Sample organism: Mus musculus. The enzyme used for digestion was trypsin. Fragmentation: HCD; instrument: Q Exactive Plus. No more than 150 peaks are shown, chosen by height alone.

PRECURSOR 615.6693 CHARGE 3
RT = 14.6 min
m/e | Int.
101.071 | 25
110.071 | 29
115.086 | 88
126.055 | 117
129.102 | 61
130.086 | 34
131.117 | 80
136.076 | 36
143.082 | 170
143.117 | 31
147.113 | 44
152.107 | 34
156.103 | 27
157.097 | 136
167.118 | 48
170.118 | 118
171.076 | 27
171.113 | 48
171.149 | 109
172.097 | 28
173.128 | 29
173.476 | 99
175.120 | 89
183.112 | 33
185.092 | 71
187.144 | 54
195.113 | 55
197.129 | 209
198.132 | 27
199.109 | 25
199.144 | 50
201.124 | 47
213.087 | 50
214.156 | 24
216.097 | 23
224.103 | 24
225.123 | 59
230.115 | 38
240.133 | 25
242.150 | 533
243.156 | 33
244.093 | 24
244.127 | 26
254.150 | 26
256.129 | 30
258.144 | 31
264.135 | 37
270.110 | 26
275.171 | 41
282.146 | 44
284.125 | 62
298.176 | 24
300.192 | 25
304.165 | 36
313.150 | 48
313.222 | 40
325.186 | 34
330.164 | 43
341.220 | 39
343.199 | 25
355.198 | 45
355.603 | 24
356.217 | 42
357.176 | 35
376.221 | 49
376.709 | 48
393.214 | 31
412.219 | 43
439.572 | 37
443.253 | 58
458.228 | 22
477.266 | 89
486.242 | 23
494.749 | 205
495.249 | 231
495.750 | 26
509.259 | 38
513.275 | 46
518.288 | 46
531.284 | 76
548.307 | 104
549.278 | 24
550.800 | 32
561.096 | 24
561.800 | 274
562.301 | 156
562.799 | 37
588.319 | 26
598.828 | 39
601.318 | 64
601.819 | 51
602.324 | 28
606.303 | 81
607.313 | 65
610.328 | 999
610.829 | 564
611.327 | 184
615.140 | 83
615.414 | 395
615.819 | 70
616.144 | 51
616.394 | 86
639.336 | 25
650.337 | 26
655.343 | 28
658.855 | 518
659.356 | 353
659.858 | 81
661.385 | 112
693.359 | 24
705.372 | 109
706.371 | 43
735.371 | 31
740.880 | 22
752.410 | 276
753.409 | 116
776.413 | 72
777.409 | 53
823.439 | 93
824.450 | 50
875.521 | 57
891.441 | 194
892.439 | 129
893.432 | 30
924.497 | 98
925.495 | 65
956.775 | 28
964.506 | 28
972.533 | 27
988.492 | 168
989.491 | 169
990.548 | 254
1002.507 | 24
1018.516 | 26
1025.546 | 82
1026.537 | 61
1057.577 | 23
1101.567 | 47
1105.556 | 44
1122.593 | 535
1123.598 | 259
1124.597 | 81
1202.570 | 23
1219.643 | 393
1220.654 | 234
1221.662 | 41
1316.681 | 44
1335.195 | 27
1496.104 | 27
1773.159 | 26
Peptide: AAVVTSPPPTTAPHK(hib)ER
ID confidence: 90%
Mods: hydroxyisobutyrylation on K15
Chemical formula: C81H133N23O26
Mass error: +3.7 ppm
Bonds covered: 14 of 16
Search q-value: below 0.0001
Organism: Mus musculus
Measured neutral mass: 1843.986 Da
Order not shown by the fragments: T5-S6
Peaks accounted for: 175.120 y1, 304.165 y2, 518.288 y3, 655.343 y4, 752.410 y5, 376.709 y5(2+), 823.439 y6, 412.219 y6(2+), 924.497 y7, 1025.546 y8, 513.275 y8(2+), 1122.593 y9, 561.800 y9(2+), 1219.643 y10, 610.328 y10(2+), 1316.681 y11, 658.855 y11(2+), 143.082 b2, 242.150 b3, 341.220 b4, 735.371 y5-17, 1105.556 y9-17, 601.318 y10-18(2+), 650.337 y11-17(2+), 693.359 y12-18(2+), 115.086 a2, 214.156 a3, 313.222 a4, 143.117 int AV-28, 157.097 int SP-28, 167.118 int PP-28, 171.113 int AV, 171.149 int VV-28, 173.128 int VT-28, 183.112 int VT-18, 185.092 int SP, 195.113 int PP, 199.109 int PT, 199.144 int VV, 201.124 int VT, 264.135 int SPP-18, 282.146 int SPP, 300.192 int VVT, 393.214 int PPPT, 110.071 imm H, 243.156 b3 13C, 562.301 y9(2+) 13C, 562.799 y9(2+) 13C2, 601.819 y10-18(2+) 13C, 602.324 y10-18(2+) 13C2, 610.829 y10(2+) 13C, 611.327 y10(2+) 13C2, 659.356 y11(2+) 13C, 659.858 y11(2+) 13C2, 753.409 y5 13C, 824.450 y6 13C, 925.495 y7 13C, 1123.598 y9 13C, 1124.597 y9 13C2, 1220.654 y10 13C, 1221.662 y10 13C2